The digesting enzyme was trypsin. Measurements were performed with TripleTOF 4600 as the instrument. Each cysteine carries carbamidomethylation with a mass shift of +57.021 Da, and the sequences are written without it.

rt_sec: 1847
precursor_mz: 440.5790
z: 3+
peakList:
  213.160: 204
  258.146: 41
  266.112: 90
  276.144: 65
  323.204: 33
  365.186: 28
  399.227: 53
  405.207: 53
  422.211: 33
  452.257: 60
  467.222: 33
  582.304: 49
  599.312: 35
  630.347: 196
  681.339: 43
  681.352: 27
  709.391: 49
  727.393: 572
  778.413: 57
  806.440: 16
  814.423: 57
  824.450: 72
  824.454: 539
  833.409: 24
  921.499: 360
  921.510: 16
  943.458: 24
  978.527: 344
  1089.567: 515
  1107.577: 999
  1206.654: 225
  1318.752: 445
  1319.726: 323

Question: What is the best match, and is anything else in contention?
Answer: LVEGPPPPKEEK
Certainty: 99%

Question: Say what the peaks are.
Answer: y_5 at 630.347, y_6 at 727.393, y_7 at 824.450, y_8 at 921.499, y_9 at 978.527, y_10 at 1107.577, y_11 at 1206.654, b_2 at 213.160, b_4 at 399.227, y_2-H2O at 258.146, y_6-H2O at 709.391, y_7-H2O at 806.440, y_8-H2O^2+ at 452.257, y_10-H2O at 1089.567, parent at 1319.726

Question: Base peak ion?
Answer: The signal at m/z 1107.577 corresponds to y_10, namely the last 10 residues (EGPPPPKEEK), charge 1+.